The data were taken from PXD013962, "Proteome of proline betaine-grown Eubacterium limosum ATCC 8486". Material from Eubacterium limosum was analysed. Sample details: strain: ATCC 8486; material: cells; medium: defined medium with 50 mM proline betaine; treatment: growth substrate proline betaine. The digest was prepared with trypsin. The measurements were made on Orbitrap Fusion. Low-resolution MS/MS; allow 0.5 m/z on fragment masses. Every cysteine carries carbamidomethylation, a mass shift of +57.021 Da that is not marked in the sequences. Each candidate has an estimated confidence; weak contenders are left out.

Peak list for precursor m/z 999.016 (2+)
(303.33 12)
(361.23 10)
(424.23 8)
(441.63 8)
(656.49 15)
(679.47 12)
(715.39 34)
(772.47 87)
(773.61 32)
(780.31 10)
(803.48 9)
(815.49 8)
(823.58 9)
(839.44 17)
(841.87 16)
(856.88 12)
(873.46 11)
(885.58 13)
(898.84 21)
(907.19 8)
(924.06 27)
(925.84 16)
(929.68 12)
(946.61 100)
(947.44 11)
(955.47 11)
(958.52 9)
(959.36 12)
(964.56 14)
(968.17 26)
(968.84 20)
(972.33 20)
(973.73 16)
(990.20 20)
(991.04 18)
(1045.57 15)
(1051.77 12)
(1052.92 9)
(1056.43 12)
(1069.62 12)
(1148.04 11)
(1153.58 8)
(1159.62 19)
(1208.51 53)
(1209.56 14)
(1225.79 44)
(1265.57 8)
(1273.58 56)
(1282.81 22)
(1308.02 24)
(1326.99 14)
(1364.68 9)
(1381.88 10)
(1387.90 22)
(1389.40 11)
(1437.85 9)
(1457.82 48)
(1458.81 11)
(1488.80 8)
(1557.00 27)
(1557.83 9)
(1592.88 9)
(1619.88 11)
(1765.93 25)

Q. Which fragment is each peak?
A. y3 361.23, y7 715.39, y8 772.47, y9 958.52, y10 1045.57, y11 1159.62, y12 1273.58, y14 1457.82, y15 1557.00, y17(2+) 885.58, b12 1225.79, b13 1282.81, b18 1765.93, b5-17 424.23, b13-17 1265.57, b17-17 1619.88, parent-18(2+) 990.20, y8 13C 773.61, y14 13C 1458.81, y15 13C 1557.83

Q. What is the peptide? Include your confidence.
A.
#1 AGVNVVAINNSWGPSAVEGR (prob. 85%)